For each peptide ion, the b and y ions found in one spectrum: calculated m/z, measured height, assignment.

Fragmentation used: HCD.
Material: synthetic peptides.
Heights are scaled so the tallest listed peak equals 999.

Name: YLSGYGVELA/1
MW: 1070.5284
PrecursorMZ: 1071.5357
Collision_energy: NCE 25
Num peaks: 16
203.139 29 y(2)
277.155 56 b(2)
332.182 64 y(3)
364.187 51 b(3)
421.208 122 b(4)
431.250 26 y(4)
488.271 64 y(5)
584.271 301 b(5)
641.293 286 b(6)
651.335 146 y(6)
708.356 204 y(7)
740.361 738 b(7)
795.388 335 y(8)
869.404 999 b(8)
908.472 26 y(9)
982.488 686 b(9)

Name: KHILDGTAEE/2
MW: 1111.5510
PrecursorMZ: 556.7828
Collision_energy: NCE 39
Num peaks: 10
148.060 999 y(1)
266.161 239 b(2)
277.103 45 y(2)
379.245 202 b(3)
492.329 78 b(4)
607.356 99 b(5)
664.378 59 b(6)
765.425 150 b(7)
836.462 157 b(8)
965.505 28 b(9)

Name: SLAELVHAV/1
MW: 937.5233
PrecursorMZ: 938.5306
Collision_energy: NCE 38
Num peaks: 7
201.123 864 b(2)
272.160 750 b(3)
326.182 833 y(3)
401.203 999 b(4)
425.251 126 y(4)
514.287 270 b(5)
750.414 103 b(7)

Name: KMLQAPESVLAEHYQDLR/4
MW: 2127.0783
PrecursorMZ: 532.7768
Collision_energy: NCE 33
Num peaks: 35
175.119 139 y(1)
251.146 97 b(4)^2
260.143 33 b(2)
286.665 32 b(5)^2
288.203 999 y(2)
382.196 21 y(9)^3
399.713 16 b(7)^2
403.230 46 y(3)
416.209 204 y(6)^2
443.229 22 b(8)^2
480.730 72 y(7)^2
492.763 15 b(9)^2
501.285 161 b(4)
516.249 324 y(8)^2
519.595 314 y(13)^3
531.289 133 y(4)
572.323 461 b(5)
572.791 564 y(9)^2
614.301 43 b(16)^3
622.325 125 y(10)^2
665.841 368 y(11)^2
694.352 291 y(5)
730.362 167 y(12)^2
778.889 170 y(13)^2
798.418 109 b(7)
799.406 28 b(14)^2
814.407 21 y(14)^2
831.411 195 y(6)
885.450 105 b(8)
960.453 112 y(7)
984.518 33 b(9)
1031.490 173 y(8)
1144.575 70 y(9)
1243.643 17 y(10)
1330.675 21 y(11)

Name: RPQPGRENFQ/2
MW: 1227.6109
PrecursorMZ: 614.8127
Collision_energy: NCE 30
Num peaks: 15
147.076 851 y(1)
254.161 518 b(2)
294.145 436 y(2)
346.701 184 b(6)^2
382.220 686 b(3)
408.188 65 y(3)
411.222 579 b(7)^2
424.206 54 y(7)^2
468.244 624 b(8)^2
536.762 307 y(9)^2
541.778 999 b(9)^2
692.395 93 b(6)
847.406 525 y(7)
975.464 177 y(8)
1072.517 862 y(9)

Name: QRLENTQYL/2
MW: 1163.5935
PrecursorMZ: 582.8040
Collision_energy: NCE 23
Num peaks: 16
132.102 68 y(1)
285.167 28 b(2)
295.165 548 y(2)
371.696 50 b(6)^2
398.251 15 b(3)
423.224 32 y(3)
435.725 340 b(7)^2
517.257 384 b(8)^2
524.271 21 y(4)
527.294 56 b(4)
638.314 13 y(5)
641.337 86 b(5)
742.384 106 b(6)
870.443 999 b(7)
880.441 11 y(7)
1033.506 123 b(8)

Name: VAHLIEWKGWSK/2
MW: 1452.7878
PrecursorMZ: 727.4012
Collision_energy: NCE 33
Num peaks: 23
147.113 138 y(1)
171.113 29 b(2)
234.145 202 y(2)
308.172 999 b(3)
420.224 48 y(3)
421.256 365 b(4)
477.246 266 y(4)
534.340 123 b(5)
573.819 27 y(9)^2
605.341 155 y(5)
610.832 18 b(10)^2
642.348 632 y(10)^2
654.348 17 b(11)^2
663.382 136 b(6)
677.867 154 y(11)^2
791.420 228 y(6)
849.462 60 b(7)
920.462 323 y(7)
977.557 20 b(8)
1033.547 655 y(8)
1146.631 414 y(9)
1220.657 28 b(10)
1283.690 30 y(10)

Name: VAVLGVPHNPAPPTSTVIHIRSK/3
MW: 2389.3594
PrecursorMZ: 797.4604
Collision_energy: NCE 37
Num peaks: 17
147.113 169 y(1)
171.113 999 b(2)
270.181 526 b(3)
440.287 197 b(5)
503.330 189 y(4)
619.864 137 y(11)^2
640.389 299 y(5)
668.391 725 y(12)^2
753.473 383 y(6)
887.510 149 b(9)
1040.621 223 y(9)
1055.600 221 b(11)
1110.634 185 y(21)^2
1141.669 150 y(10)
1238.722 705 y(11)
1335.774 825 y(12)
1503.864 548 y(14)

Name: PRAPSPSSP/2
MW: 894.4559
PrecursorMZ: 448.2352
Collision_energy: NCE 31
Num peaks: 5
116.071 999 y(1)
203.103 391 y(2)
325.198 159 b(3)
693.368 258 b(7)
780.400 519 b(8)

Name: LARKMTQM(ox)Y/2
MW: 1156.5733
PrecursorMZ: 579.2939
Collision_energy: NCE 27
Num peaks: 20
182.081 120 y(1)
185.128 94 b(2)
329.117 758 y(2)
341.230 168 b(3)
351.210 26 b(6)^2
415.239 115 b(7)^2
457.175 109 y(3)
469.325 167 b(4)
487.233 98 y(7)^2
488.757 999 b(8)^2
522.752 135 y(8)^2
558.223 157 y(4)
600.365 479 b(5)
689.263 36 y(5)
701.413 315 b(6)
817.358 102 y(6)
829.471 825 b(7)
973.459 59 y(7)
976.507 28 b(8)
1044.496 31 y(8)